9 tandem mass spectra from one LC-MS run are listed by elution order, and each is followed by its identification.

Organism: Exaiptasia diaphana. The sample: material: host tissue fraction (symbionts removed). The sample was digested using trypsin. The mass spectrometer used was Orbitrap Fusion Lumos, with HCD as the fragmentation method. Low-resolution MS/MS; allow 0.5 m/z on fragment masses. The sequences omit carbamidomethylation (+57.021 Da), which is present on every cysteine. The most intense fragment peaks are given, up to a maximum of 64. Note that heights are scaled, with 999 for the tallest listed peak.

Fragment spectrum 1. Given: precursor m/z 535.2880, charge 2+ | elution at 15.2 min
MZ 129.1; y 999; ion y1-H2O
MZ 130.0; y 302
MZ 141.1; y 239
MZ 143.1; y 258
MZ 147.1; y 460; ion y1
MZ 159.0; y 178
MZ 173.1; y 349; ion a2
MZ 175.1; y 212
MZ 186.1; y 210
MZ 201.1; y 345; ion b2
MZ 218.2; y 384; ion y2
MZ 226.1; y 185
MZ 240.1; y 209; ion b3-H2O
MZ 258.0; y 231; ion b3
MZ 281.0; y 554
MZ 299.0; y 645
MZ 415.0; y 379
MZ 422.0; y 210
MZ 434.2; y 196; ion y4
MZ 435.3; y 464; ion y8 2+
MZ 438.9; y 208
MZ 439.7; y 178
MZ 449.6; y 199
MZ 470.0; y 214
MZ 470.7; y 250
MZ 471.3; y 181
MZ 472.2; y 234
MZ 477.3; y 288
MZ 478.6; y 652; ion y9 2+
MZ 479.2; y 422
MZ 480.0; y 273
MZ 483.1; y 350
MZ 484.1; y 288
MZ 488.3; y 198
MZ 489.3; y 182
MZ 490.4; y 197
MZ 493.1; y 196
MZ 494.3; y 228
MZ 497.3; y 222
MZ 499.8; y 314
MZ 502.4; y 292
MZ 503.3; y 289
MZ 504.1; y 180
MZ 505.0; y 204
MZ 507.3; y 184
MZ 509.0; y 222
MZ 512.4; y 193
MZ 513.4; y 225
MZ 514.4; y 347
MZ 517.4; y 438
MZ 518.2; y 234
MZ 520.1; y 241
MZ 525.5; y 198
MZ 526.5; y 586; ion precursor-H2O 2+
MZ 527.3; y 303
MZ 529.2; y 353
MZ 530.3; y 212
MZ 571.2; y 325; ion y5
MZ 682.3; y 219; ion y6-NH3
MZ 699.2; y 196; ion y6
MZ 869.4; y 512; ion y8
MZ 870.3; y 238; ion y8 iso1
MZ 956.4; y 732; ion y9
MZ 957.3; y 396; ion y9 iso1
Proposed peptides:
1. ISGLQHSEAK (confidence 0.99)
Precursor mass error: +4.7 ppm | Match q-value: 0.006 | Protein match: Rootletin-like coiled-coil domain-containing protein (A0A913X998)

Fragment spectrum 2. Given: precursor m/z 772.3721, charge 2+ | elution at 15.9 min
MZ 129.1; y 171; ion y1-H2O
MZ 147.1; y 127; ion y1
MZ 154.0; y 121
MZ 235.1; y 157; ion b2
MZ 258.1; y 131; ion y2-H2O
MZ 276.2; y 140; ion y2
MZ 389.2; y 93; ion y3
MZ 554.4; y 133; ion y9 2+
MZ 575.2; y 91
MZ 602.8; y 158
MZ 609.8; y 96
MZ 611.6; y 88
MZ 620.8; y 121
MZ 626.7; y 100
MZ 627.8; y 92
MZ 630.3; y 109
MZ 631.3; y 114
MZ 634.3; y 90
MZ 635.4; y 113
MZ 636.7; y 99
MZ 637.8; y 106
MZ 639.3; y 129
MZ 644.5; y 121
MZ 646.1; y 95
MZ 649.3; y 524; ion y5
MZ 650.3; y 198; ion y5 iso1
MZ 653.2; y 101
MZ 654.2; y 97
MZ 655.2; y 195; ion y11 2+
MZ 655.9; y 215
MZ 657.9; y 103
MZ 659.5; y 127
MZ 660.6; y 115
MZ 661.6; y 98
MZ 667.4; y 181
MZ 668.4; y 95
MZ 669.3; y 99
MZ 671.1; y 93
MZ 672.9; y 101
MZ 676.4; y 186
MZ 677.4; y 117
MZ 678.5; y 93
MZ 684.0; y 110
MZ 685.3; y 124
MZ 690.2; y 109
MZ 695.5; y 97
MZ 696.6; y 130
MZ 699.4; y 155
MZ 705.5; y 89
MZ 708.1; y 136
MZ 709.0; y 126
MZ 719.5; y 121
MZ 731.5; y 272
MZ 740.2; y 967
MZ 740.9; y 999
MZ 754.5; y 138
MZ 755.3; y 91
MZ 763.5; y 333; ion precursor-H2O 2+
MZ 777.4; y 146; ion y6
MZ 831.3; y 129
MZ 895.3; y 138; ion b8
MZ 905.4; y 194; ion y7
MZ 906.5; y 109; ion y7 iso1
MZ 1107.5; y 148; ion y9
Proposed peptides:
1. SM[Oxidation]SDSDKKPYLEK (confidence 0.99)
Precursor mass error: +3.9 ppm | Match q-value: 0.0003 | Protein match: HMG box domain-containing protein (A0A913YRI9)

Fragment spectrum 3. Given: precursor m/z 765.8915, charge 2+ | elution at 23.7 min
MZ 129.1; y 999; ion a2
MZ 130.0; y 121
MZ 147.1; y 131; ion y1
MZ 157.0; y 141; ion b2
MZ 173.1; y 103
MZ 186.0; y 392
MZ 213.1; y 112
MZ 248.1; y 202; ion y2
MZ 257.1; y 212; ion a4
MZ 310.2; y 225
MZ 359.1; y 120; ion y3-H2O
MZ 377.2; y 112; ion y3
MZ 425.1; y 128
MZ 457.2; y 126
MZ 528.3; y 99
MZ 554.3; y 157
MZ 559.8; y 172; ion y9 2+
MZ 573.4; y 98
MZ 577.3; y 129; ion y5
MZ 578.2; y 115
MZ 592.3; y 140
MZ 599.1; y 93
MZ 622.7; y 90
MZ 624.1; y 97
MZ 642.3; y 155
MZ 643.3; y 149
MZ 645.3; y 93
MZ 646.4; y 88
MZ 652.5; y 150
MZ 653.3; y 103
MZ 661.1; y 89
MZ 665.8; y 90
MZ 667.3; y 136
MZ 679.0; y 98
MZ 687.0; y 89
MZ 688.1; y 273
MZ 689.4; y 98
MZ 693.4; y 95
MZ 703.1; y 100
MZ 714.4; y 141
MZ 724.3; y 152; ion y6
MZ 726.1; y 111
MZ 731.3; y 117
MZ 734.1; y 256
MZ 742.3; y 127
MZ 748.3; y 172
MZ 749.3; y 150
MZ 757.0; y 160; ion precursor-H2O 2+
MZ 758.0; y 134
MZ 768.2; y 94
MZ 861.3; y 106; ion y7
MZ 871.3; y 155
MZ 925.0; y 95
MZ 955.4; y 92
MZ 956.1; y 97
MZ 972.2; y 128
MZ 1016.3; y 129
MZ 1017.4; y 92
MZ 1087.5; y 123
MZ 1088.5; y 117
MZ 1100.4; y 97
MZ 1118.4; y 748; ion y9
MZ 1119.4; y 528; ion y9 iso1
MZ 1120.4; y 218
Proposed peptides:
1. GVAGKPCHFTVETK (confidence 0.99)
Precursor mass error: +1.6 ppm | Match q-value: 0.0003

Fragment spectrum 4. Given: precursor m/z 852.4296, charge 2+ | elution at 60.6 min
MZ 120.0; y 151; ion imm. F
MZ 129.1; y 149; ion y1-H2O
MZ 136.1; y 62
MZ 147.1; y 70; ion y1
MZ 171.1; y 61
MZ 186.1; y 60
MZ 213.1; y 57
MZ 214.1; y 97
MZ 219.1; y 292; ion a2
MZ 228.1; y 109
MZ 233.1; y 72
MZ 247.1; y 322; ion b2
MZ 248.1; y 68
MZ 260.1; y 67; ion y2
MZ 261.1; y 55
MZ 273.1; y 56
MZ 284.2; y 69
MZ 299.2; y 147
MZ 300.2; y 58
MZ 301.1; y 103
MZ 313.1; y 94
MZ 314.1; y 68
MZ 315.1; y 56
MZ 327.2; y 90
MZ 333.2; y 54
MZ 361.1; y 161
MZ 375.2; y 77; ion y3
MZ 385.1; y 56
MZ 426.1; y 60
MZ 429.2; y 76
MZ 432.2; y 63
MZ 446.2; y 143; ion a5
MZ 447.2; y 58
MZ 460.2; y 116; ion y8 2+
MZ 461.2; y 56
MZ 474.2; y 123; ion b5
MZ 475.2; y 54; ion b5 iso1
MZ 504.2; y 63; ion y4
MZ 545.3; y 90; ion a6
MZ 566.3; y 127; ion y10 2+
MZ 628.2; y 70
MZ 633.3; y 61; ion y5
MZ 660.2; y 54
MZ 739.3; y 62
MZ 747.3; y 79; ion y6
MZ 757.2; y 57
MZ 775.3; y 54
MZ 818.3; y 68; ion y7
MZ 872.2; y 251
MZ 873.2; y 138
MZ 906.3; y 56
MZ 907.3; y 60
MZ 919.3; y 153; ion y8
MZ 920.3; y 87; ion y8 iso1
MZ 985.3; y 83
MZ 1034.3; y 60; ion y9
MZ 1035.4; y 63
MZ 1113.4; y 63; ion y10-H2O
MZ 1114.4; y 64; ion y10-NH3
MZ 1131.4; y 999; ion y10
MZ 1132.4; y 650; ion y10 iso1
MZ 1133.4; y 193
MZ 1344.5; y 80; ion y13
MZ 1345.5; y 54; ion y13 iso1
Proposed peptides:
1. VFIGGVPDTANEEDIK (confidence 0.99)
Precursor mass error: +1.9 ppm | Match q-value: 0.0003 | Protein match: RRM domain-containing protein (A0A913Y9J9)

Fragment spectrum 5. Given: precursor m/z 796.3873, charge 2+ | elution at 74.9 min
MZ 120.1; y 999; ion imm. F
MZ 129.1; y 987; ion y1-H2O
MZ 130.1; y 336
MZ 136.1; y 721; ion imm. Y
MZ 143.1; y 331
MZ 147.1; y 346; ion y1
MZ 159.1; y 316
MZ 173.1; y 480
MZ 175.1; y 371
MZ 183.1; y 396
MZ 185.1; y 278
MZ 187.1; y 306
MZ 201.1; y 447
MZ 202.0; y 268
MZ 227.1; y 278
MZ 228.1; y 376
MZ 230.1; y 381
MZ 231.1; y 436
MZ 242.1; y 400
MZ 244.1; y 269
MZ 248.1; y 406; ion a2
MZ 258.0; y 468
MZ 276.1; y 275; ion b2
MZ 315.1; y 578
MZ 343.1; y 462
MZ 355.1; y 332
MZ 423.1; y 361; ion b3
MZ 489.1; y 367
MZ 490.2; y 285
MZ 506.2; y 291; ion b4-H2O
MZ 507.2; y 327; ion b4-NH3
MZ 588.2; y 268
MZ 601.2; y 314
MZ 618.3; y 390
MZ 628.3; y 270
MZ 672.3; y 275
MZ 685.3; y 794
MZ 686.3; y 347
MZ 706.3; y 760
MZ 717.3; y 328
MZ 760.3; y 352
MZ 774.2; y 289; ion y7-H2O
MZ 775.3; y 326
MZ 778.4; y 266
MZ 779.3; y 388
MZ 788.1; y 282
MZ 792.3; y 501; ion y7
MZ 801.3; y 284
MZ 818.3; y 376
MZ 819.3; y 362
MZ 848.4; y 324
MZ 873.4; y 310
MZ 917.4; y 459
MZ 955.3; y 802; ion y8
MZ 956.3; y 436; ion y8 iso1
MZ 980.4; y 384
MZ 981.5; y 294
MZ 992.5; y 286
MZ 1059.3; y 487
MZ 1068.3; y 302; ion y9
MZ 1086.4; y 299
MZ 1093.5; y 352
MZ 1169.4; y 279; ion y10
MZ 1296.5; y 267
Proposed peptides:
1. QFFTLYNTLDDSK (confidence 0.98)
Precursor mass error: +2.2 ppm | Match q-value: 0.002 | Protein match: Coiled-coil domain-containing protein 93 (A0A913Y9I0)

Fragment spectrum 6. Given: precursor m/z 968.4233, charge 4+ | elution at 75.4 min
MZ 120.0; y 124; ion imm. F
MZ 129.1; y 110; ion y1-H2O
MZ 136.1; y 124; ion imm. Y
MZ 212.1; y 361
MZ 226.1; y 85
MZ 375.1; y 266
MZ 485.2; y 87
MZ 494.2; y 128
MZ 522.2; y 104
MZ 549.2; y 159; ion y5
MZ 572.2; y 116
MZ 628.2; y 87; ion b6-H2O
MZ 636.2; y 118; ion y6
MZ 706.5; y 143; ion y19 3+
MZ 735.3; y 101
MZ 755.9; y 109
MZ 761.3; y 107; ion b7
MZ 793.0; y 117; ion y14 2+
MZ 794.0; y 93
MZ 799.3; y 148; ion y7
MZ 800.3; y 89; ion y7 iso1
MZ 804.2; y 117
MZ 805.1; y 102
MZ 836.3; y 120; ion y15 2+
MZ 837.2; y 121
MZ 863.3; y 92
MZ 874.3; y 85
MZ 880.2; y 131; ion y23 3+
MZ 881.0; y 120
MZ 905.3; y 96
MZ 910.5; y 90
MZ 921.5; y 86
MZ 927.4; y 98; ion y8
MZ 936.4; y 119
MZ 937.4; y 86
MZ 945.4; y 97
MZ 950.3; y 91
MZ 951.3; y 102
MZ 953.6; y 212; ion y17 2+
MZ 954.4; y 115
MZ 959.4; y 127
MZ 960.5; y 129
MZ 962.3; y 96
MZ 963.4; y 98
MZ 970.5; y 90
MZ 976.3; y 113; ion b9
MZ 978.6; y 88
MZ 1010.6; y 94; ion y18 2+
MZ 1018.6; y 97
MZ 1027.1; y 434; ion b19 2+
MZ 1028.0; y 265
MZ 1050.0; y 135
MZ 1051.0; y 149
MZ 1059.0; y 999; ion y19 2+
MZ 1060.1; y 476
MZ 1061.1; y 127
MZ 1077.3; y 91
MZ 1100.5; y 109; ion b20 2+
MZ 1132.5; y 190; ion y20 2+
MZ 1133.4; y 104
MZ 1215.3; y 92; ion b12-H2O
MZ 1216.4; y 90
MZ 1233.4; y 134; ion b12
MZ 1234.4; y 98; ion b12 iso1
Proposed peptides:
1. DGPQTFDSQEGAPNYFPNSFSGPCDDLKYSPSAM[Oxidation]K (confidence 0.90)
Precursor mass error: +4.6 ppm | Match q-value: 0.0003 | Protein match: Catalase (A0A913WTG8)

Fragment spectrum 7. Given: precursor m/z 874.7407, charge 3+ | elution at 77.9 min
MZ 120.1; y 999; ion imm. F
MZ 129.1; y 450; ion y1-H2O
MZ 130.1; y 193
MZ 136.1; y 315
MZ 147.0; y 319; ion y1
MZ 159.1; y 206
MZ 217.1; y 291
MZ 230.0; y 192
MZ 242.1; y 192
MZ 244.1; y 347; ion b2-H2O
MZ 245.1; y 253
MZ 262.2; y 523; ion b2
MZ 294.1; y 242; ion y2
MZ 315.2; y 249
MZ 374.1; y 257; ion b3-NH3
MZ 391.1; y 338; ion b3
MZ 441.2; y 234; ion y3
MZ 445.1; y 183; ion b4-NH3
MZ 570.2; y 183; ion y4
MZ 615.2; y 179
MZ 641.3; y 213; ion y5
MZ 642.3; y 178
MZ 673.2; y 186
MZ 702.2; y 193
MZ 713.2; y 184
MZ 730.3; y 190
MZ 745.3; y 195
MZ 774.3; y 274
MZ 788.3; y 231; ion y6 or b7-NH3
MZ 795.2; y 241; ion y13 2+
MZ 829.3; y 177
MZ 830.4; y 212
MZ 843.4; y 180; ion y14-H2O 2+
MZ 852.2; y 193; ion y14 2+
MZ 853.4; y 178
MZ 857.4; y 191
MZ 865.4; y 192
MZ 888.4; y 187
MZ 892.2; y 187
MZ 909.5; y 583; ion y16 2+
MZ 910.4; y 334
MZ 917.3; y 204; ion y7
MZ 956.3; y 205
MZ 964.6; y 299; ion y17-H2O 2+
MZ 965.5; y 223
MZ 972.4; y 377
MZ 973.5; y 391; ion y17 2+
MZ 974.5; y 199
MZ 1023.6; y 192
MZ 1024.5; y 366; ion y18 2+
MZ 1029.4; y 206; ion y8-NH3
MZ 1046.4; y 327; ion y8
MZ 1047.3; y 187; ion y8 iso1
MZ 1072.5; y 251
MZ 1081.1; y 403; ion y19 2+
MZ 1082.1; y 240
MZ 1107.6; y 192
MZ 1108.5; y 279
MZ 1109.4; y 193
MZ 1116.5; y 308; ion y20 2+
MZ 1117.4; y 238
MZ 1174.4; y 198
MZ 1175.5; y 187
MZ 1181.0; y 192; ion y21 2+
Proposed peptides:
1. FNEANTQGGDSVLDKEEFAEFFK (confidence 0.99)
Precursor mass error: +3.1 ppm | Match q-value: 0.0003 | Protein match: Phosphoinositide phospholipase C (A0A913YHB3)

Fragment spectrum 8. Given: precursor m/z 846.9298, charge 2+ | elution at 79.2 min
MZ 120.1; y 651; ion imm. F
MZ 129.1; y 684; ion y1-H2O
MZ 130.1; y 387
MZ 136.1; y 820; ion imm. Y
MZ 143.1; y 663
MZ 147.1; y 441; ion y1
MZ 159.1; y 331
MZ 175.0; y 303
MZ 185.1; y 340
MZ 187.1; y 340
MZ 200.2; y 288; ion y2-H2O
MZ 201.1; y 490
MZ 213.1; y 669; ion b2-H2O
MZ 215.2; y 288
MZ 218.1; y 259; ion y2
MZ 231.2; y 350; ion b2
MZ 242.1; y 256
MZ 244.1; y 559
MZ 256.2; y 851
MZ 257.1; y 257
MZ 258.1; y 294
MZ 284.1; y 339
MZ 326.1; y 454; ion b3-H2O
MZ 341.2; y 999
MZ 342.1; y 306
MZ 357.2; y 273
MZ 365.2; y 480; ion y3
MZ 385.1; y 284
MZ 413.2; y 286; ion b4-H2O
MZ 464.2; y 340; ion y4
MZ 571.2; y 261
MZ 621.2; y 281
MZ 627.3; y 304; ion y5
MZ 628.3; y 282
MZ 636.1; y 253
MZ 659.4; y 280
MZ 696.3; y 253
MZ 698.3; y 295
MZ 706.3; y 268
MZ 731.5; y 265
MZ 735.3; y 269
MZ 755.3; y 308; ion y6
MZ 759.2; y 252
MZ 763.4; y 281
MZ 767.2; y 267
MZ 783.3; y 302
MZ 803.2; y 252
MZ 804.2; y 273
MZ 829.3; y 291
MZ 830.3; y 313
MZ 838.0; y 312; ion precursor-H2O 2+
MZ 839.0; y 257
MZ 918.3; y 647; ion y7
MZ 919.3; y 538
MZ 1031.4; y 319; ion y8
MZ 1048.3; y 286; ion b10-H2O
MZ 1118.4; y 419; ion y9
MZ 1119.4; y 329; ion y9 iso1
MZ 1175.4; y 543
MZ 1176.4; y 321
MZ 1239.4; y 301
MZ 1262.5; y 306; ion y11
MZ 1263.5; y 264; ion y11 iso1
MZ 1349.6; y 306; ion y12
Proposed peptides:
1. ETLSGSSIYQYVFAK (confidence 0.99)
Precursor mass error: +2.6 ppm | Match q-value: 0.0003

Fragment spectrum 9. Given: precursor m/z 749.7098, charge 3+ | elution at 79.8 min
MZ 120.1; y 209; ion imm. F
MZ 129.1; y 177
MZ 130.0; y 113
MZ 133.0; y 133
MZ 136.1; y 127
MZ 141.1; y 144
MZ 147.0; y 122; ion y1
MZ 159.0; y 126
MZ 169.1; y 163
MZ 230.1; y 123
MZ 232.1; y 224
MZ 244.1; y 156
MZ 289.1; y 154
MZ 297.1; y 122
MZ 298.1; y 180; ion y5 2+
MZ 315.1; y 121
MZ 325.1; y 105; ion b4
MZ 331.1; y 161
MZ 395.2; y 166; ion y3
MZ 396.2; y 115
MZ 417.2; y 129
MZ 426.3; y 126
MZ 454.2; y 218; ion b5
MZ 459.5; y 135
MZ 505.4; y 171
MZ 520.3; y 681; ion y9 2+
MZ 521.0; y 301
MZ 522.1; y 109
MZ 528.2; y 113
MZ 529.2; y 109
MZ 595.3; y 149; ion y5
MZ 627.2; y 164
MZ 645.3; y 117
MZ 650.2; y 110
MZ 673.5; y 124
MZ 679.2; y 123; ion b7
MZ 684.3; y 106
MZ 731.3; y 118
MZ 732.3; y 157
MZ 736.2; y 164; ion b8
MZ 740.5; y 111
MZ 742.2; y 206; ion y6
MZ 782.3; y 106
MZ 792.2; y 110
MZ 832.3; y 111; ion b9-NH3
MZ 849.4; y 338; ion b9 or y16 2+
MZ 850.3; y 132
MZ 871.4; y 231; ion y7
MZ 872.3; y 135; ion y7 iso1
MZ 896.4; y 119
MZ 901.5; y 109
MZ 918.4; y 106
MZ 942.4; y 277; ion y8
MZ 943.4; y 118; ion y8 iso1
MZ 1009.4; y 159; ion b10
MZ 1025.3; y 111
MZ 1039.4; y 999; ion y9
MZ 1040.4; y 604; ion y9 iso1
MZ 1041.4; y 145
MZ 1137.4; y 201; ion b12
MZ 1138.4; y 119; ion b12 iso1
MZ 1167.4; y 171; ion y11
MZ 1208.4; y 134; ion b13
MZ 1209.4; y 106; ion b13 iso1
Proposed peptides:
1. GPGLEPQGICAGAPAEFTVFTK (confidence 0.99)
Precursor mass error: +1.5 ppm | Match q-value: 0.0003